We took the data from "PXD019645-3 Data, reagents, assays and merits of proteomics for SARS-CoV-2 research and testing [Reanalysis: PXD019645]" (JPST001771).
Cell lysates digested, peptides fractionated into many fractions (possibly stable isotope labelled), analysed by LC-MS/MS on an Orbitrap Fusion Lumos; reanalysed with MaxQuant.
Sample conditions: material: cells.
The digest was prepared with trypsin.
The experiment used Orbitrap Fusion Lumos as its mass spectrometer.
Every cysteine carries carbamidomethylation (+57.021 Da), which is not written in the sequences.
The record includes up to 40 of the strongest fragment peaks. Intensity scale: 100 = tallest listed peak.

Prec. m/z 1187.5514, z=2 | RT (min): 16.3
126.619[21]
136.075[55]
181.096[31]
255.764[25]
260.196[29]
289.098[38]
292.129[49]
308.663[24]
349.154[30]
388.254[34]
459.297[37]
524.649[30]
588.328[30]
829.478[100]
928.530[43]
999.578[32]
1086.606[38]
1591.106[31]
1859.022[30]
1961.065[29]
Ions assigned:
* 136.075 = Y immonium
* 260.196 = y2
* 289.098 = internal CGA
* 292.129 = b2
* 349.154 = b3
* 388.254 = y3
* 459.297 = y4
* 588.328 = y5
* 829.478 = y8
* 928.530 = y9
* 999.578 = y10
* 1086.606 = y11
Sequences that fit:
#1 YQGSCGACWAFSAVGALEAQLK [0.90]
Chemical formula: C104H156N28O32S2
Calculated mass: 2373.0882 Da
Explained intensity: 70%
Backbone bonds with an ion: 10 of 21
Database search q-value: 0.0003
Observed mass: 2373.088 Da
Residues the ladder does not order: Y1-Q2, S4-F11, G15-L17, L21-K22